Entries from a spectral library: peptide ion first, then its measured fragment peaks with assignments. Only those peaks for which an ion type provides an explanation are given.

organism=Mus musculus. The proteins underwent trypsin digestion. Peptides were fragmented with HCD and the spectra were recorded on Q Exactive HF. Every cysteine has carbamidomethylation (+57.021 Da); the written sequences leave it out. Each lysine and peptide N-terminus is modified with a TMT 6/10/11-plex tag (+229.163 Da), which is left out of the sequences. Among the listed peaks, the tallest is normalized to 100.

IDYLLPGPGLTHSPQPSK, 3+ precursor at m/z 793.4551
136.076 9 Y immonium
155.081 13 internal PG
225.098 14 internal HS
226.118 9 internal PQ
230.170 56 intact tag
239.114 10 internal TH
268.165 5 internal LPG
309.155 23 internal PGPG
315.259 8 a1
343.253 11 b1
376.275 26 y1
422.239 6 internal PGPGL
458.280 47 b2
463.307 9 y2
560.360 100 y3
593.349 11 a3
621.344 46 b3
671.392 8 y4-17
688.419 7 y4
706.433 14 a4
734.428 67 b4
785.472 38 y5
819.518 10 a5
847.512 76 b5
872.504 13 y6
1001.585 10 b7
Match confidence: 99%